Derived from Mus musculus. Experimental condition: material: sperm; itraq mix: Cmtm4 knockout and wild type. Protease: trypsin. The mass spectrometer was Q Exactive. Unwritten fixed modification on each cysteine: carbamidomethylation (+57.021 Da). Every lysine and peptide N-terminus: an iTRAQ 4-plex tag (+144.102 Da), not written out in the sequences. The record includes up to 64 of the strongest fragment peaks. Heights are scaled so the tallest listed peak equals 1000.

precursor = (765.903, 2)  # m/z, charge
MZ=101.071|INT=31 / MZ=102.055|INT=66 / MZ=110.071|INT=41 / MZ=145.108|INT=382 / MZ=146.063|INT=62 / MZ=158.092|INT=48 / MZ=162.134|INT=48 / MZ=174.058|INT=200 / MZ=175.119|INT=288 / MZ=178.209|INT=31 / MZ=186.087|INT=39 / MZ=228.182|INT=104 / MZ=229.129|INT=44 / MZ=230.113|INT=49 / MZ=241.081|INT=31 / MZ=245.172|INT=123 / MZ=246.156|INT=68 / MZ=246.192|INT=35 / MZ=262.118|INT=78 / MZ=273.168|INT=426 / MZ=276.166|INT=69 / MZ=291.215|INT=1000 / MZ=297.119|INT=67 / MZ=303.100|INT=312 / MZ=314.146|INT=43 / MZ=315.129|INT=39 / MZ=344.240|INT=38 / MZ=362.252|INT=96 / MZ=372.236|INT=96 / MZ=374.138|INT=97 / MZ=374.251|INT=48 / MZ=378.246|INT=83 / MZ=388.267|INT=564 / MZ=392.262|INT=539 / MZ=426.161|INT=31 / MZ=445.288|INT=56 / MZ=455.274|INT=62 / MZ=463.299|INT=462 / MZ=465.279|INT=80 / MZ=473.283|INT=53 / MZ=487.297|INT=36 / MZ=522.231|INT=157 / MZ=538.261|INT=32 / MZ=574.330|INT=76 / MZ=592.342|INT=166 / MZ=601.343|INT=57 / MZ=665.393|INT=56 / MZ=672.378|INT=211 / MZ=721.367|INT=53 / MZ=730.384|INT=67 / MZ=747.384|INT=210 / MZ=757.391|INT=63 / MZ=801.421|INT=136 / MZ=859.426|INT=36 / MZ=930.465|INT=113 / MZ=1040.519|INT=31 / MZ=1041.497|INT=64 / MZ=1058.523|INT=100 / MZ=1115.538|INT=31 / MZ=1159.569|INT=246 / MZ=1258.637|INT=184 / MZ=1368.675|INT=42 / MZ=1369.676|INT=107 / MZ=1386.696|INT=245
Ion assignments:
175.12,y1 +R
246.16,y2 +A
487.30,y4 +QL
672.38,y6 +GQ
801.42,y7 +E
930.47,y8 +E
1058.52,y9 +Q
1159.57,y10 +T
1258.64,y11 +V
273.17,b1 +Q
372.24,b2 +V
473.28,b3 +T
601.34,b4 +Q
730.38,b5 +E
859.43,b6 +E
158.09,y1-17
229.13,y2-17
1040.52,y9-18
1041.50,y9-17
455.27,b3-18
245.17,a1
344.24,a2
445.29,a3
757.39,prec-17^2
297.12,internal-EGQ-18
314.15,internal-GQQ
315.13,internal-EGQ
101.07,Imm-Q
102.06,Imm-E
145.11,tag ion
Rank 1: QVTQEEGQQLAR
Certainty: 99%
Other possibilities: none close
Molecular formula: C60[13C]3H107N20[15N]O23; Monoisotopic mass: 1529.7920 Da; Protein match: Ras-related protein R-Ras2 (Rras2, P62071); Species: Mus musculus; Neutral mass: 1529.791 Da; Residues the ladder does not order: G7-Q8, Q9-L10